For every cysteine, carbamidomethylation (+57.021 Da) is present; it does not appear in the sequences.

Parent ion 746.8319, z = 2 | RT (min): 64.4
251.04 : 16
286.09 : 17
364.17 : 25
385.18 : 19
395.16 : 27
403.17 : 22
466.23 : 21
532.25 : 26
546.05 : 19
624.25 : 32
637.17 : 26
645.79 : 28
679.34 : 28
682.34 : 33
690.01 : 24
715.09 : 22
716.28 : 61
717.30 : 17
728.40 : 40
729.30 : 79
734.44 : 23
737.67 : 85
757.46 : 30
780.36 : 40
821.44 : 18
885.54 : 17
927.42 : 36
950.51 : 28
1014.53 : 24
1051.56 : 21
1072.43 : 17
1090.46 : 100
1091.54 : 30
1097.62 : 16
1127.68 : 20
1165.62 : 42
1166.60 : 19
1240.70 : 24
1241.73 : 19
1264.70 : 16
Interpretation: MATVYM(ox)TFENNR
Estimated confidence: 0.99
Molecular formula: C63H97N17O21S2; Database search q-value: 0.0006; Protein: Spore germination protein Q (HNR31_001189, A0A7W0BZS3); Position in protein: 101-112; Species: Thermaerobacillus caldiproteolyticus; Neutral mass: 1491.649 Da; Stretches of unproven order: M1-A2, T3-V4, E9-R12
Peak annotations:
251.04 : 16 [unassigned]
286.09 : 17 [b3-18]
364.17 : 25 [unassigned]
385.18 : 19 [b4-18 or y3-18]
395.16 : 27 [unassigned]
403.17 : 22 [y3 or b4]
466.23 : 21 [unassigned]
532.25 : 26 [y4]
546.05 : 19 [unassigned]
624.25 : 32 [unassigned]
637.17 : 26 [unassigned]
645.79 : 28 [y10(2+)]
679.34 : 28 [y5]
682.34 : 33 [unassigned]
690.01 : 24 [unassigned]
715.09 : 22 [unassigned]
716.28 : 61 [unassigned]
717.30 : 17 [unassigned]
728.40 : 40 [unassigned]
729.30 : 79 [unassigned]
734.44 : 23 [unassigned]
737.67 : 85 [parent-18(2+)]
757.46 : 30 [unassigned]
780.36 : 40 [y6]
821.44 : 18 [unassigned]
885.54 : 17 [unassigned]
927.42 : 36 [y7]
950.51 : 28 [unassigned]
1014.53 : 24 [unassigned]
1051.56 : 21 [unassigned]
1072.43 : 17 [b9-18 or y8-18]
1090.46 : 100 [y8]
1091.54 : 30 [y8 isotope]
1097.62 : 16 [unassigned]
1127.68 : 20 [unassigned]
1165.62 : 42 [unassigned]
1166.60 : 19 [unassigned]
1240.70 : 24 [unassigned]
1241.73 : 19 [unassigned]
1264.70 : 16 [unassigned]

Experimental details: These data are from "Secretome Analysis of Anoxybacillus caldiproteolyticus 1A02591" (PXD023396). The material is from Thermaerobacillus caldiproteolyticus. Secreted proteases of a thermophilic deep-sea hydrothermal vent bacterium were surveyed to understand its role in organic nitrogen degradation. The strain was grown in casein medium and the culture supernatant proteome was analysed in a single run. Protease for the digest: trypsin. Instrument = LTQ Orbitrap Elite; fragmentation = CID. Fragment m/z values are accurate only to about 0.5.